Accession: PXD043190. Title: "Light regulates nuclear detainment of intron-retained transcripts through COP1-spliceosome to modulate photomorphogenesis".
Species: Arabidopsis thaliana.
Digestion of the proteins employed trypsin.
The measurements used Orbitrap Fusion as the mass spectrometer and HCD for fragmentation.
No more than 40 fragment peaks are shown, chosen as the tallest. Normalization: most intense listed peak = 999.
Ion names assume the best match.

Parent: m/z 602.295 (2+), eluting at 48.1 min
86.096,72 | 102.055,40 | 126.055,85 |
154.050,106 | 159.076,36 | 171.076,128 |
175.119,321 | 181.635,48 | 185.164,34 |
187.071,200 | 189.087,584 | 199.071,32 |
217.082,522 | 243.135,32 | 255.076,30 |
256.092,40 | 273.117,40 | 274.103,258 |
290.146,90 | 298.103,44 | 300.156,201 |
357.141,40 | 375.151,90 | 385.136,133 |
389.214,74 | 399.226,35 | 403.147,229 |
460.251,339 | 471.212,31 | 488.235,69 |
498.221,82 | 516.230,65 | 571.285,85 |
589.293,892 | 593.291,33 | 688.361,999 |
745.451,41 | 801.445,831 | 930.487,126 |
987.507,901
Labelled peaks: y1 +R (175.119) | y2 +D (290.146) | y3 +V (389.214) | y4 +A (460.251) | y5 +E (589.293) | y6 +V (688.361) | y7 +L (801.445) | y8 +E (930.487) | y9 +G (987.507) | b2 +SE (217.082) | b3 +G (274.103) | b4 +E (403.147) | b5 +L (516.230) | y2-NH3 (273.117) | y5-H2O (571.285) | b2-H2O (199.071) | b3-H2O (256.092) | b4-H2O (385.136) | b5-H2O (498.221) | a2 (189.087) | a4 (375.151) | a5 (488.235) | p-H2O²⁺ (593.291) | internal-EG-CO (159.076) | internal-EG (187.071) | internal-EL (243.135) | internal-GEL (300.156) | internal-GELV (399.226) | imm L/I (86.096) | imm E (102.055)
Best hit: SEGELVEAVDR
Confidence in the match: very high, 99%
Modified residues: none
Elemental formula: C49H82N14O21
Calculated mass: 1202.5779 Da
Bonds covered: 9 of 10
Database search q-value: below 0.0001
Measured neutral mass: 1202.575 Da